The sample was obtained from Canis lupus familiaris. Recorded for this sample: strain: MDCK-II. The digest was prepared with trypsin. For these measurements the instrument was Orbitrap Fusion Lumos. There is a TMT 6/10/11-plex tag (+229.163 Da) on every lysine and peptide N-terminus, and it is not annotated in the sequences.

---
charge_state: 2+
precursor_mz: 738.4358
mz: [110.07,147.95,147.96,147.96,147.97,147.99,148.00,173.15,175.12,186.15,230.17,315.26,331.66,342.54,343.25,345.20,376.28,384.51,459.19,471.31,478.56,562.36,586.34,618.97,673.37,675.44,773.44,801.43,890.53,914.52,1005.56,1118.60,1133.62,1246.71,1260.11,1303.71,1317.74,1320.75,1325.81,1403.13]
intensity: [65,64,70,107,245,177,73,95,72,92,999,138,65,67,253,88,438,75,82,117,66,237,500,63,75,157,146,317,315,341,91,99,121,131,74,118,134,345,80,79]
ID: LQDSQLWK [0.99]
Modified residues: only the fixed ones
Intensity explained: 62%
Bonds covered: 7 of 7
Order taken from the database: none
Marked peaks:
230.17 → tag ion
586.34 → b3
376.28 → y1
914.52 → b6
801.43 → b5
890.53 → y5
343.25 → b1
562.36 → y2
675.44 → y3
773.44 → a5
315.26 → a1
1133.62 → y7
471.31 → b2
1005.56 → y6
673.37 → b4